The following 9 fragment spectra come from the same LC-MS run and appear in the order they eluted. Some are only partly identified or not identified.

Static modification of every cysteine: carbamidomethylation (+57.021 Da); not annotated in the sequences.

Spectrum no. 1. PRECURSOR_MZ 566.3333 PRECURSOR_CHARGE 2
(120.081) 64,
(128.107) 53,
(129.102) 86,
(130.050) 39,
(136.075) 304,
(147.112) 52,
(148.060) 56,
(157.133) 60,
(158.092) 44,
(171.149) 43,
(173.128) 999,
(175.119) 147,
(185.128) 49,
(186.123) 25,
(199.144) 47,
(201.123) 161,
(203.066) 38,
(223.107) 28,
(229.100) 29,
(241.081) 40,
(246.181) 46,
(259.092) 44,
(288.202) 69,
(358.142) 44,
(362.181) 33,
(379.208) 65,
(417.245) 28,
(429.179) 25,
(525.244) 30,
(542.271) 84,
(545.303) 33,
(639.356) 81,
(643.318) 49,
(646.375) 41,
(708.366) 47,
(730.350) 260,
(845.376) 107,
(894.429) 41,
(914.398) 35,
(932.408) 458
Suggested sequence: LASTIAITDVK 90%
Modifications: none
Elemental formula: C50H90N12O17
Explained intensity: 8%
Bond coverage: 4 of 10
Matched peaks: y(1) = 147.112; y(2) = 246.181; y(6) = 646.375; b(2) = 185.128; y(1)-H2O = 129.102; a(2) = 157.133

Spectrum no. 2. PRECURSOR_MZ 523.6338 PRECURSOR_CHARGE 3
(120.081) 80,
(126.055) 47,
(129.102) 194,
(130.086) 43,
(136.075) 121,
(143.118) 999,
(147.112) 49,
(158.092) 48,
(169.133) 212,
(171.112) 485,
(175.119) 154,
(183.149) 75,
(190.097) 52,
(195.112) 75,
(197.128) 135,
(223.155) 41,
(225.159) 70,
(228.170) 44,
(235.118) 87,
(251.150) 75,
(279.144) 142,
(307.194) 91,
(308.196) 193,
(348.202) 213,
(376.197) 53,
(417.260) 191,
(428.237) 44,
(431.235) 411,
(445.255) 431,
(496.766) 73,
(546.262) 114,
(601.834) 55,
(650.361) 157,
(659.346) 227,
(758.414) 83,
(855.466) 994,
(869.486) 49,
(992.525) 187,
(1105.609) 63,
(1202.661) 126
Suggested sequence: GIVPPIHPVIDQQR 99%
Modifications: none
Elemental formula: C71H117N21O19
Explained intensity: 81%
Bond coverage: 11 of 13
Matched peaks: y(1) = 175.119; y(3) = 431.235; y(4) = 546.262; y(5) = 659.346; y(6) = 758.414; y(7) = 855.466; y(7)²⁺ = 428.237; y(8) = 992.525; y(8)²⁺ = 496.766; y(9) = 1105.609; y(10) = 1202.661; y(10)²⁺ = 601.834; y(11)²⁺ = 650.361; b(2) = 171.112; y(1)-NH3 = 158.092; a(2) = 143.118; internal VP-CO = 169.133; internal PP = 195.112; internal VP = 197.128; internal IH-CO = 223.155; internal HP = 235.118; internal IH = 251.150; internal PPI = 308.196; internal PIH = 348.202; internal PPIH = 445.255

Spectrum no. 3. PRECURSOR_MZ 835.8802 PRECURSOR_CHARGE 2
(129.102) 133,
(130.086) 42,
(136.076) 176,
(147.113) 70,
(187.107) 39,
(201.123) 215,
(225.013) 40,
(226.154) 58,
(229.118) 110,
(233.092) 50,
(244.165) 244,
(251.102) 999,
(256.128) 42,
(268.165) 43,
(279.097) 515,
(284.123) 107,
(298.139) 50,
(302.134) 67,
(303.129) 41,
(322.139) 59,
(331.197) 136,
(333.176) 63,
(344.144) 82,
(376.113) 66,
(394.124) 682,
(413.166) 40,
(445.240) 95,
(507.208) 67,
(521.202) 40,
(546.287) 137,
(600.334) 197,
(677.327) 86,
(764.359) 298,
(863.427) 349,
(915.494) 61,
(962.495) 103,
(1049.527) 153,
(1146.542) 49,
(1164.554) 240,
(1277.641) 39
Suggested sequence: DYDIDSVVSMTNSPK 99%
Modifications: none
Elemental formula: C70H111N17O28S
Explained intensity: 89%
Bond coverage: 13 of 14
Matched peaks: y(1) = 147.113; y(2) = 244.165; y(3) = 331.197; y(4) = 445.240; y(5) = 546.287; y(6) = 677.327; y(7) = 764.359; y(8) = 863.427; y(9) = 962.495; y(10) = 1049.527; y(11) = 1164.554; y(12) = 1277.641; b(2) = 279.097; b(3) = 394.124; b(4) = 507.208; y(1)-H2O = 129.102; y(1)-NH3 = 130.086; y(2)-H2O = 226.154; y(11)-H2O = 1146.542; b(3)-H2O = 376.113; a(2) = 251.102; internal SV = 187.107; internal DI-CO = 201.123; internal DI = 229.118; internal DSV-H2O = 284.123; internal DSV = 302.134; internal TNS = 303.129; internal DID = 344.144; imm. Y = 136.076

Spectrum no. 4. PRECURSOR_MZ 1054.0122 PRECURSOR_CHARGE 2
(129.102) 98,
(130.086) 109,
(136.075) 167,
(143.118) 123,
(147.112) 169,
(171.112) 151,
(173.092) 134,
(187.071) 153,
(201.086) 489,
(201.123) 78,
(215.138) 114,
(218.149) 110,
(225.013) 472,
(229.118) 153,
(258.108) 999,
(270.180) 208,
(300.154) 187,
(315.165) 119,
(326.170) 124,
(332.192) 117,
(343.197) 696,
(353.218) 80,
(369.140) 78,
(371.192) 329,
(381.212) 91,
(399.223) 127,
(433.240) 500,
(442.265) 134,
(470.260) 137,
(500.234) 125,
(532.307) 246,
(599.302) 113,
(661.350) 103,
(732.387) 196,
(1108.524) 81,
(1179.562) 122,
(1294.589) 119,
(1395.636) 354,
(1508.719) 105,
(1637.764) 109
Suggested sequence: AEGLVEITDANFDAEVTNAK 99%
Modifications: none
Elemental formula: C90H143N23O35
Explained intensity: 86%
Bond coverage: 16 of 19
Matched peaks: y(1) = 147.112; y(2) = 218.149; y(3) = 332.192; y(4) = 433.240; y(5) = 532.307; y(6) = 661.350; y(7) = 732.387; y(10) = 1108.524; y(11) = 1179.562; y(12) = 1294.589; y(13) = 1395.636; y(14) = 1508.719; y(15) = 1637.764; b(2) = 201.086; b(3) = 258.108; b(4) = 371.192; b(5) = 470.260; b(6) = 599.302; y(1)-H2O = 129.102; y(1)-NH3 = 130.086; y(2)-NH3 = 201.123; y(3)-NH3 = 315.165; a(2) = 173.092; a(4) = 343.197; a(5) = 442.265; internal GL-CO = 143.118; internal GL = 171.112; internal EG = 187.071; internal IT = 215.138; internal VE = 229.118; internal GLV = 270.180; internal EGL = 300.154; internal EGLV = 399.223

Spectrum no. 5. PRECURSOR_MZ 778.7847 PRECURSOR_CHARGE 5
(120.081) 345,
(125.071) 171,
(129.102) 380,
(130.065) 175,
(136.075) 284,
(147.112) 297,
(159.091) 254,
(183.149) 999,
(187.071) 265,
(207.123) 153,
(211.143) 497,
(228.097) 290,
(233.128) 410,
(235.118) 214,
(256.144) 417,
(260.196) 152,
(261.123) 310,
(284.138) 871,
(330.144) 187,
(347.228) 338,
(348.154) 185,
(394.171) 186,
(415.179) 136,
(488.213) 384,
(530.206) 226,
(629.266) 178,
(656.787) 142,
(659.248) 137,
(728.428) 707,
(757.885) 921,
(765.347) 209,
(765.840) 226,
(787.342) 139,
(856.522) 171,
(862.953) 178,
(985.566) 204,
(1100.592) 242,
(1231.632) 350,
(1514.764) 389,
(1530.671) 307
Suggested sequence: QPGEPHPSFHQSFAPYSGTIPIPWMDEKPNAVSIK 90%
Modifications: none
Elemental formula: C179H261N45O51S
Explained intensity: 92%
Bond coverage: 10 of 34
Matched peaks: y(1) = 147.112; y(2) = 260.196; y(3) = 347.228; y(7) = 728.428; y(8) = 856.522; y(9) = 985.566; y(10) = 1100.592; y(11) = 1231.632; y(13) = 1514.764; y(13)²⁺ = 757.885; y(15)²⁺ = 862.953; y(1)-H2O = 129.102; b(4)-H2O = 394.171; b(6)-NH3 = 629.266; b(12)-NH3²⁺ = 656.787; b(14)-NH3 = 1530.671; b(14)-H2O²⁺ = 765.347; b(14)-NH3²⁺ = 765.840; internal IP-CO = 183.149; internal GE = 187.071; internal PH-CO = 207.123; internal IP = 211.143; internal PY-CO = 233.128; internal PH = 235.118; internal PW-CO = 256.144; internal PY = 261.123; internal PW = 284.138; internal PYS-H2O = 330.144; internal PYS = 348.154; internal PWM = 415.179; internal PWMD = 530.206; internal PWMDE = 659.248; internal PWMDEK = 787.342; imm. F = 120.081; imm. Y = 136.075; imm. W = 159.091

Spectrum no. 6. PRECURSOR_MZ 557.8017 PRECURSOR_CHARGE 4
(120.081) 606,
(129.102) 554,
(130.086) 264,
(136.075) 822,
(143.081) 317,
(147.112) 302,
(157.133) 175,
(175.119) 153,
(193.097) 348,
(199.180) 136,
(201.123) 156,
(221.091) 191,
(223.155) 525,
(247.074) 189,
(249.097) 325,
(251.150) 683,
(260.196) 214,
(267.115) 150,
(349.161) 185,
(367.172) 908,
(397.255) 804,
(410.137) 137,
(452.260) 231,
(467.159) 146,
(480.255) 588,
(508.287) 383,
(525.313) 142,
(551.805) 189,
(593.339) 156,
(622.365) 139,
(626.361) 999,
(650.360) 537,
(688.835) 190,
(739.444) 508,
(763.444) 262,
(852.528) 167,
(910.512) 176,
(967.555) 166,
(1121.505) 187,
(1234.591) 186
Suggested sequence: AAIKEHLFGYMDLLTQHIK 99%
Modifications: none
Elemental formula: C103H162N26O27S
Explained intensity: 84%
Bond coverage: 11 of 18
Matched peaks: y(1) = 147.112; y(2) = 260.196; y(3) = 397.255; y(4) = 525.313; y(5) = 626.361; y(6) = 739.444; y(7) = 852.528; b(2) = 143.081; b(6) = 650.360; b(7) = 763.444; b(8) = 910.512; b(12)²⁺ = 688.835; y(1)-H2O = 129.102; y(1)-NH3 = 130.086; y(4)-NH3 = 508.287; a(6) = 622.365; internal GY-CO = 193.097; internal GY = 221.091; internal HL-CO = 223.155; internal MD = 247.074; internal HL = 251.150; internal TQH-H2O = 349.161; internal TQH = 367.172; internal YMD = 410.137; internal GYMD = 467.159; internal LTQH = 480.255; imm. F = 120.081; imm. Y = 136.075

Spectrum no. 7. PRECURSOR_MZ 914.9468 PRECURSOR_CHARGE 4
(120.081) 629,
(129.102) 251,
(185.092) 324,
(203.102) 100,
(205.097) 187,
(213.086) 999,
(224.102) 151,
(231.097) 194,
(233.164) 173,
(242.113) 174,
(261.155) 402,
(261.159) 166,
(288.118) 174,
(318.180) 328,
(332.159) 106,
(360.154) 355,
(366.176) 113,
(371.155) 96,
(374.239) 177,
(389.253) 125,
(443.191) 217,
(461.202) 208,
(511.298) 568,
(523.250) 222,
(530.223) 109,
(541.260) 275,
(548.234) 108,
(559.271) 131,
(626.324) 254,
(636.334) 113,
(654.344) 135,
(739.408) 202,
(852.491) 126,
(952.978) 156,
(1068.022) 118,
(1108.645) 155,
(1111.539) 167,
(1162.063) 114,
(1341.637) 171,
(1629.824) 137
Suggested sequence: GTTEGLIFGVPDFTSTEFQSSMTDKQIIDHINK 90%
Modifications: none
Elemental formula: C161H250N40O55S
Explained intensity: 88%
Bond coverage: 14 of 32
Matched peaks: y(2) = 261.155; y(3) = 374.239; y(4) = 511.298; y(5) = 626.324; y(6) = 739.408; y(7) = 852.491; y(9) = 1108.645; y(14) = 1629.824; y(16)²⁺ = 952.978; y(18)²⁺ = 1068.022; y(19)²⁺ = 1111.539; y(20)²⁺ = 1162.063; y(23)²⁺ = 1341.637; b(6) = 559.271; y(1)-H2O = 129.102; b(3)-H2O = 242.113; b(4)-H2O = 371.155; b(6)-H2O = 541.260; b(7)-H2O = 654.344; internal PD-CO = 185.092; internal TT = 203.102; internal FG = 205.097; internal PD = 213.086; internal TE = 231.097; internal IF-CO = 233.164; internal IF = 261.159; internal TEG = 288.118; internal IFG = 318.180; internal PDF = 360.154; internal IDH = 366.176; internal PDFT = 461.202; internal PDFTS = 548.234; imm. F = 120.081

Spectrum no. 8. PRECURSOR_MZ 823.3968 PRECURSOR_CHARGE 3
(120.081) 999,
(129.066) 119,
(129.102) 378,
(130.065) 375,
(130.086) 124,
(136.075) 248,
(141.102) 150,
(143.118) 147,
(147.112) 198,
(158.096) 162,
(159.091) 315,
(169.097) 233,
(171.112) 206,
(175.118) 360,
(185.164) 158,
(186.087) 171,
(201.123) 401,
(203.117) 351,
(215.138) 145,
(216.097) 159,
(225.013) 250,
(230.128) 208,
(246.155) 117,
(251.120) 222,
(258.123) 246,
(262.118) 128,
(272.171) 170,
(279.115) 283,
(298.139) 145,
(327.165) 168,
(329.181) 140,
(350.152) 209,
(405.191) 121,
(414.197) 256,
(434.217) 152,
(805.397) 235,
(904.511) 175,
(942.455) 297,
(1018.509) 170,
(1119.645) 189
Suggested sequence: FMAVSSMLQETGIMGMHVTEIR 60%
Matched peaks: y(1) = 175.118; b(2) = 279.115; b(3) = 350.152; a(2) = 251.120; imm. F = 120.081

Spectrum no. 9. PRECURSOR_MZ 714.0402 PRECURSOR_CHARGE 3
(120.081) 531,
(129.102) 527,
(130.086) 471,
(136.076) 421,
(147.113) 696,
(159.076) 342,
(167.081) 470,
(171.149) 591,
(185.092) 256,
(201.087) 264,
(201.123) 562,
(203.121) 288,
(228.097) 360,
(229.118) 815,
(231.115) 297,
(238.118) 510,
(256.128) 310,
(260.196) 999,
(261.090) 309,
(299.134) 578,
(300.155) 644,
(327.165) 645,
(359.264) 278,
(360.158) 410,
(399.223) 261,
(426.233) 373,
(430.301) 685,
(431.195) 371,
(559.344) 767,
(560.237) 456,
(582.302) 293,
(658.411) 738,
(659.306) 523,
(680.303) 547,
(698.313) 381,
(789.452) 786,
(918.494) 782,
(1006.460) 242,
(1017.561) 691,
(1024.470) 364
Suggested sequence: TGSAFYAPSAAVVEMVEAVLK 99%
Modifications: none
Elemental formula: C97H154N22O30S
Explained intensity: 91%
Bond coverage: 12 of 20
Matched peaks: y(1) = 147.113; y(2) = 260.196; y(3) = 359.264; y(4) = 430.301; y(5) = 559.344; y(6) = 658.411; y(7) = 789.452; y(8) = 918.494; y(9) = 1017.561; b(2) = 159.076; b(7) = 698.313; b(11) = 1024.470; y(1)-H2O = 129.102; y(1)-NH3 = 130.086; b(3)-H2O = 228.097; b(4)-H2O = 299.134; b(7)-H2O = 680.303; b(11)-H2O = 1006.460; internal PS-H2O = 167.081; internal PS = 185.092; internal EA = 201.087; internal VE-CO = 201.123; internal MV-CO = 203.121; internal VE = 229.118; internal MV = 231.115; internal APS-H2O = 238.118; internal APS = 256.128; internal EM = 261.090; internal VEA = 300.155; internal APSA = 327.165; internal VEM = 360.158; internal AVVE = 399.223; internal PSAAV = 426.233; internal MVEA = 431.195; imm. F = 120.081; imm. Y = 136.076

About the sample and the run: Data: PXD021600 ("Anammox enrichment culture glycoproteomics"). The study's record names Candidatus Kuenenia stuttgartensis and Candidatus Brocadia sapporoensis. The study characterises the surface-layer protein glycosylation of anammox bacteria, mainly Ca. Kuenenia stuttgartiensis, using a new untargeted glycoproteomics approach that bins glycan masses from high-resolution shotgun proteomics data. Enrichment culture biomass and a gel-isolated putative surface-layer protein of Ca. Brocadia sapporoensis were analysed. Sample conditions: material: enrichment culture biomass. The proteins were cleaved with trypsin. For these measurements the instrument was Q Exactive and fragmentation was done by HCD.